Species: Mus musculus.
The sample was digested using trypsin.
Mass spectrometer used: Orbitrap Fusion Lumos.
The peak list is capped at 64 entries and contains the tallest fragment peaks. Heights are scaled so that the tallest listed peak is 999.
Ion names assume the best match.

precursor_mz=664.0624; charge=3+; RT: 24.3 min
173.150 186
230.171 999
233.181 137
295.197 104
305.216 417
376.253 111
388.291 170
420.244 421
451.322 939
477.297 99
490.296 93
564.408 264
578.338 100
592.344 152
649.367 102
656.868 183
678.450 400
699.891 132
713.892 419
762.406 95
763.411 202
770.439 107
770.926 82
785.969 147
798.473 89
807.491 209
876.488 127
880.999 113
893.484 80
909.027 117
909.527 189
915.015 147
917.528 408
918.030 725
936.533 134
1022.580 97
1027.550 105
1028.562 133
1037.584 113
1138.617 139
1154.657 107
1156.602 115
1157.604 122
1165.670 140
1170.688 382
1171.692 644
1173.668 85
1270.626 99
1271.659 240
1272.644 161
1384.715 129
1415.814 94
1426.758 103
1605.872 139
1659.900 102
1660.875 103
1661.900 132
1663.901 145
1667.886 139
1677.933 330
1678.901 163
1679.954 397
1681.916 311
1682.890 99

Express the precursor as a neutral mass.
Subtract 1.00728 from the m/z and multiply the result by 3: 1989.165 Da.

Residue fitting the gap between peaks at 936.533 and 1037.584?
The residue matching the gap of 101.051 is threonine (T), residue mass 101.048.

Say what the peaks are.
305.22	intact tag
420.24	b1
451.32	y1
477.30	b3++
564.41	y2
592.34	b5++
656.87	b6++
678.45	y3
713.89	b7++
770.44	b8++
785.97	y8++
807.49	y4
936.53	y5
1037.58	y6
1138.62	y7
1165.67	b5-H2O
1426.76	b7

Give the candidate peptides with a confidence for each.
(tmtpro)-DK(tmtpro)TTEENIK(tmtpro)
How sure: 0.99

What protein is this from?
Hsc70-interacting protein (St13, Q99L47), residues 61 to 69.

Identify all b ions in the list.
b1, b3, b5, b6, b7 and b8.

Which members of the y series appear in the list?
y1, y2, y3, y4, y5, y6, y7 and y8.

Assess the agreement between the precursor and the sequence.
Calc. m/z 664.0594, error +4.5 ppm.